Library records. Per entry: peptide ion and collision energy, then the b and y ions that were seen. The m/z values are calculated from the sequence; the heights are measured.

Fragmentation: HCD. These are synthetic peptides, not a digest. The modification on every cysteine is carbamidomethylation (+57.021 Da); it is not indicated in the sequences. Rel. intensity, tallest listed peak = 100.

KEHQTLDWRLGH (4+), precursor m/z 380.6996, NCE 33
156.077: 64 y1; 198.106: 14 b3++; 213.098: 13 y2; 241.645: 2 y4++; 258.145: 2 b2; 262.135: 2 b4++; 312.659: 2 b5++; 334.685: 100 y5++
369.201: 3 b6++; 392.198: 13 y6++; 395.204: 6 b3; 421.551: 2 y10+++; 426.714: 2 b7++; 448.741: 5 y7++; 482.283: 7 y4; 499.264: 2 y8++
668.363: 8 y5; 783.390: 8 y6; 896.474: 1 y7

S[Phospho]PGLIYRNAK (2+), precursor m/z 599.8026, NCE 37
147.113: 13 y1; 218.150: 4 y2; 265.058: 15 b2; 322.080: 10 b3; 332.193: 5 y3; 382.724: 5 y6++; 439.266: 12 y7++; 467.777: 6 y8++
488.294: 9 y4; 516.303: 32 y9++; 651.357: 54 y5; 764.441: 67 y6; 877.525: 100 y7; 934.547: 47 y8; 1031.600: 7 y9

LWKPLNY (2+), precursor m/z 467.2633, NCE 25
182.081: 42 y1; 296.124: 9 y2; 300.171: 31 b2; 376.726: 2 b6++; 410.721: 3 y6++; 428.266: 3 b3; 506.261: 33 y4; 634.356: 100 y5
638.402: 6 b5; 752.445: 16 b6; 820.435: 62 y6

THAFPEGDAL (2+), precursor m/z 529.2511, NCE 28
132.102: 52 y1; 203.139: 32 y2; 239.114: 17 b2; 277.640: 6 b5++; 310.151: 39 b3; 342.161: 12 b6++; 370.672: 5 b7++; 428.185: 13 b8++
457.219: 85 b4; 463.704: 3 b9++; 554.272: 5 b5; 601.283: 13 y6; 683.315: 21 b6; 740.336: 10 b7; 855.363: 100 b8; 926.400: 63 b9

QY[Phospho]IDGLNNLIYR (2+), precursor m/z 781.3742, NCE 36
175.119: 35 y1; 338.182: 46 y2; 372.096: 42 b2; 451.266: 31 y3; 485.180: 7 b3; 564.350: 15 y4; 678.393: 22 y5; 792.436: 56 y6
905.520: 18 y7; 962.542: 100 y8; 1077.569: 97 y9; 1190.653: 56 y10; 1433.682: 6 y11

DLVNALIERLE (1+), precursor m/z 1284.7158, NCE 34
229.118: 7 b2; 261.145: 2 y2; 328.187: 8 b3; 417.246: 54 y3; 442.230: 10 b4; 513.267: 53 b5; 546.288: 8 y4; 626.351: 38 b6
659.372: 7 y5; 739.435: 14 b7; 772.456: 7 y6; 843.493: 12 y7; 868.477: 5 b8; 957.536: 4 y8; 1024.579: 45 b9; 1056.605: 4 y9
1137.663: 26 b10; 1169.689: 100 y10